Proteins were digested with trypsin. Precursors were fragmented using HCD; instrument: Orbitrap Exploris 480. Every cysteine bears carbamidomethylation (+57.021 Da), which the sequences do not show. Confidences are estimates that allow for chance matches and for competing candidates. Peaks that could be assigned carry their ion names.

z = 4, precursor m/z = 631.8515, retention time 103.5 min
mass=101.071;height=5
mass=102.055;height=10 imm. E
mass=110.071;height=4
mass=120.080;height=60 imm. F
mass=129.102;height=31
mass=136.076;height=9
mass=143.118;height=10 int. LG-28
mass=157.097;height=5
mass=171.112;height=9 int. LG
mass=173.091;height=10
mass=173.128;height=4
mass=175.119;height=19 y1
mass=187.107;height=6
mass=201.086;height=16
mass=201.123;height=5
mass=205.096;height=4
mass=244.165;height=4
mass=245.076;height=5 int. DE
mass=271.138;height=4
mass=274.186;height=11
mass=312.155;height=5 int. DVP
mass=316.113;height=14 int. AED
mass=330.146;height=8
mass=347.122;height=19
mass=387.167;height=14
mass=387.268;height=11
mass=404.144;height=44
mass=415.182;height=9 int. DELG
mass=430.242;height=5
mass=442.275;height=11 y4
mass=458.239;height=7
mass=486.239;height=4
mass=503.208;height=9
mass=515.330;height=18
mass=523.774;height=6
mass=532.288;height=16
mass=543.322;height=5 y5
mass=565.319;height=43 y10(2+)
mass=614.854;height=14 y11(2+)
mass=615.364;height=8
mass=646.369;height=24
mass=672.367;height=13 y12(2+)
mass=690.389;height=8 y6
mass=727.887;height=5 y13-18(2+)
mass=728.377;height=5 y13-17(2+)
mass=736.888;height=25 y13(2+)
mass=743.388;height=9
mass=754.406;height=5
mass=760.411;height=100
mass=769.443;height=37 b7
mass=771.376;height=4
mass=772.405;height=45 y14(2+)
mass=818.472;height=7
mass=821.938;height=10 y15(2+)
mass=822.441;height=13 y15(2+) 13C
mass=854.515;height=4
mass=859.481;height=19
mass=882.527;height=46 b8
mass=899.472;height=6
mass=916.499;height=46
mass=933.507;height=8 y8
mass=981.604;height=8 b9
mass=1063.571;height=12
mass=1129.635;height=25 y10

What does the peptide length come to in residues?
Its length is 23 residues.

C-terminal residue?
Arginine, written R.

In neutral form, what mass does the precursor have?
The expression (m/z − 1.00728) × 4 evaluates to 2523.377 Da.

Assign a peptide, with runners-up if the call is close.
KLLDELGIVAEDVPVDKFTPLGR (prob. 90%)
Further peaks fit a co-eluting peptide: EAFGVNMQIVR, 2+, precursor 632.33. Ions: b2 (201.086), y2 (274.186), y3 (387.268), y4 (515.330), y5 (646.369), y6 (760.411), y7 (859.481), y8 (916.499), y9 (1063.571)